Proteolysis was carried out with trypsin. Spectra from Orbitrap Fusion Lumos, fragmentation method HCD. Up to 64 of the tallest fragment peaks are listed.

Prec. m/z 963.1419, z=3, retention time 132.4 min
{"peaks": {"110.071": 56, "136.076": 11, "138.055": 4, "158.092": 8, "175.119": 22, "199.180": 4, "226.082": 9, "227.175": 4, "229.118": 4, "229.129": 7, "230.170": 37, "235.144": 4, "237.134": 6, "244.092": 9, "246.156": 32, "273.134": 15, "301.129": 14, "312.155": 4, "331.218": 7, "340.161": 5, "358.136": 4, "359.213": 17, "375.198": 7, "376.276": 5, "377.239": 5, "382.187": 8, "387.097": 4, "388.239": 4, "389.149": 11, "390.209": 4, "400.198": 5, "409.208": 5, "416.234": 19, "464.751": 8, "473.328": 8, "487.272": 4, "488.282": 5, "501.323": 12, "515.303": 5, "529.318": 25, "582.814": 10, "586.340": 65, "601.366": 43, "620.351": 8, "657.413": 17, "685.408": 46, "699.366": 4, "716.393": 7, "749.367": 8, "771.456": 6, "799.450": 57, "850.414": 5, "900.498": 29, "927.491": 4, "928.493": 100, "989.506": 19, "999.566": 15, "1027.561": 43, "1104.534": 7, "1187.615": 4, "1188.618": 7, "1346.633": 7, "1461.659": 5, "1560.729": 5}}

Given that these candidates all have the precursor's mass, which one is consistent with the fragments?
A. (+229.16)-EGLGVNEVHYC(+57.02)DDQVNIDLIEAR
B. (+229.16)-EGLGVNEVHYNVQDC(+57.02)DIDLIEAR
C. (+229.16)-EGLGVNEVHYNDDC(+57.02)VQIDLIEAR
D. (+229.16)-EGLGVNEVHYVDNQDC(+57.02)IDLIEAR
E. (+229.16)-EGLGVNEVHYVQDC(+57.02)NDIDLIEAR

(D)
The matched b and y ions number 16 for A, 17 for B, 16 for C, 20 for D and 17 for E.

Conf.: 0.99
Annotation:
y1: 175.119
y2: 246.156
y3: 375.198
y4: 488.282
y5: 601.366
y6: 716.393
y8: 989.506
y9: 1104.534
y11: 1346.633
y12: 1461.659
y13: 1560.729
b1: 359.213
b2: 416.234
b3: 529.318
b4: 586.340
b5: 685.408
b6: 799.450
b7: 928.493
b8: 1027.561
b9²⁺: 582.814
y1-NH3: 158.092
y2-NH3: 229.129
y6-NH3: 699.366
a1: 331.218
a2: 388.239
a3: 501.323
a5: 657.413
a6: 771.456
a7: 900.498
a8: 999.566
int(LI-CO): 199.180
int(NE-H2O): 226.082
int(LI): 227.175
int(EV): 229.118
int(VH): 237.134
int(NE): 244.092
int(HY-CO): 273.134
int(HY): 301.129
int(DNQ): 358.136
int(DC(+57.02)I): 389.149
int(VHY): 400.198
Imm-H: 110.071
Imm-Y: 136.076
intact tag: 230.170